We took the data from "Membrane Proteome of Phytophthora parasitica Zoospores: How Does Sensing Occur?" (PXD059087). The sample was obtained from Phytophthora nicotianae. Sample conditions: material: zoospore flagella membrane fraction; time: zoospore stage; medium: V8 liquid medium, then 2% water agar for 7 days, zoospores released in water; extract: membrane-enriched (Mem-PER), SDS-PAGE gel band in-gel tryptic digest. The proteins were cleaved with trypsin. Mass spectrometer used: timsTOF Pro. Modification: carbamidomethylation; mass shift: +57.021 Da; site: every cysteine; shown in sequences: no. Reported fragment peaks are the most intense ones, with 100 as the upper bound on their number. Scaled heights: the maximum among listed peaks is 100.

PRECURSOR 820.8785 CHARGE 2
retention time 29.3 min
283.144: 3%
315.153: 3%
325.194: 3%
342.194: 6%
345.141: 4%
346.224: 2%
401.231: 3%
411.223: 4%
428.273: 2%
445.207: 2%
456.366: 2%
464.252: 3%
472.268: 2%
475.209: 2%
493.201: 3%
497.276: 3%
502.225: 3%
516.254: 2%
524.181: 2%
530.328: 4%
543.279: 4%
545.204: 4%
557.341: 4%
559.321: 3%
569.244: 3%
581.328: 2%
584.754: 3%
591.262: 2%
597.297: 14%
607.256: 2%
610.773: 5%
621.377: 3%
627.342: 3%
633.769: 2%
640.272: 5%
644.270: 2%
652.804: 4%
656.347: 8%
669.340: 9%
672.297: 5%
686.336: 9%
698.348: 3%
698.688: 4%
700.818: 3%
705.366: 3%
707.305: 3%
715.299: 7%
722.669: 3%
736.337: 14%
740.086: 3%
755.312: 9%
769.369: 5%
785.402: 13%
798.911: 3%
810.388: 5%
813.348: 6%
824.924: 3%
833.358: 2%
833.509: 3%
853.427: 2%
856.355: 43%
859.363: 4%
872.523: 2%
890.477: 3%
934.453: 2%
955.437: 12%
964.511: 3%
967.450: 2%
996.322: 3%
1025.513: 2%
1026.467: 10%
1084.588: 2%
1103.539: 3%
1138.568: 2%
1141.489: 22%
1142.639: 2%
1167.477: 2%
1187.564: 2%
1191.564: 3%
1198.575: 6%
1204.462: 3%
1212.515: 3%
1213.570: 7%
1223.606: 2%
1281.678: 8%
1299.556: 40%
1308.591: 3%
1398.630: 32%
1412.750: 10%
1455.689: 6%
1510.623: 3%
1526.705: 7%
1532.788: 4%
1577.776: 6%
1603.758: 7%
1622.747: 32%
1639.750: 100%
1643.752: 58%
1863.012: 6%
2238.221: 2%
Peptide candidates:
* ELVSADAVTDFCEGK (confidence 99%)
Molecular formula: C69H109N17O27S | Calculated monoisotopic mass: 1639.7400 Da | Explained intensity: 32% | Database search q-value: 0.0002 | Observed mass: 1639.742 Da | Order taken from the database: E1-L2, E13-K15
Ions assigned: 493.201 [y4], 640.272 [y5], 755.312 [y6], 856.355 [y7], 955.437 [y8], 1026.467 [y9], 1141.489 [y10], 1212.515 [y11], 1299.556 [y12], 1398.630 [y13], 686.336 [b7], 785.402 [b8], 1308.591 [b12], 411.223 [b4-H2O], 597.297 [b6-H2O], 345.141 [SADA internal], 524.181 [TDFC internal]